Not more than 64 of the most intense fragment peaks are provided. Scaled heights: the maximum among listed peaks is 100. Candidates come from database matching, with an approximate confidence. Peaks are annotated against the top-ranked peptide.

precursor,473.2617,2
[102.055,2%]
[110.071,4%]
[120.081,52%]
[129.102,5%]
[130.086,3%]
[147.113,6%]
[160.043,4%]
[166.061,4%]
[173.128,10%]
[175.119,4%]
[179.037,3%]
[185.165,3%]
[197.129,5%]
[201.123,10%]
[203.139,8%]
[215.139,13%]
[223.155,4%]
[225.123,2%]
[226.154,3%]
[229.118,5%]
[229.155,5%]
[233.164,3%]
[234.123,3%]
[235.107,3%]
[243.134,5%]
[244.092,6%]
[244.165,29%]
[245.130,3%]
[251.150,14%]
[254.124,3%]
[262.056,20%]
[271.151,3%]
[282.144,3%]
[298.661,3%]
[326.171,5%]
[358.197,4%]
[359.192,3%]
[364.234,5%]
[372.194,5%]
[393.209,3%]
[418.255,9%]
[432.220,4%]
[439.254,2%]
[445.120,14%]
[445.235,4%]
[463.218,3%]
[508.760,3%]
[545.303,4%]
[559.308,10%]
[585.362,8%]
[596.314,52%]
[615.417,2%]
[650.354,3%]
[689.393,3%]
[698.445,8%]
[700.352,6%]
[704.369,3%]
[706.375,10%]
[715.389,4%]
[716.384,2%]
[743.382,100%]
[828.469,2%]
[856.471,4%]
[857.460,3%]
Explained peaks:
b6 743.38
imm. F 120.08
b5 596.31
int. LD-CO 201.12
y2 203.14
int. LD 229.12
int. PLD 326.17
b6(2+) 372.19
a6 715.39
b7 856.47
b2 271.15
b2-NH3 254.12
b5(2+) 298.66
a7 828.47
Proposed sequence: NRPLDFIA (confidence 80%)
Neutral mass: 944.509 Da

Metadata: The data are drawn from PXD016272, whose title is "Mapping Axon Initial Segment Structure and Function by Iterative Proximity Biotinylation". Source species: Rattus norvegicus. Sample details: strain: Sprague-Dawley; material: primary hippocampal neurons; extract: streptavidin pull-down of biotinylated proteins. The digestion used trypsin. Fragmentation | HCD.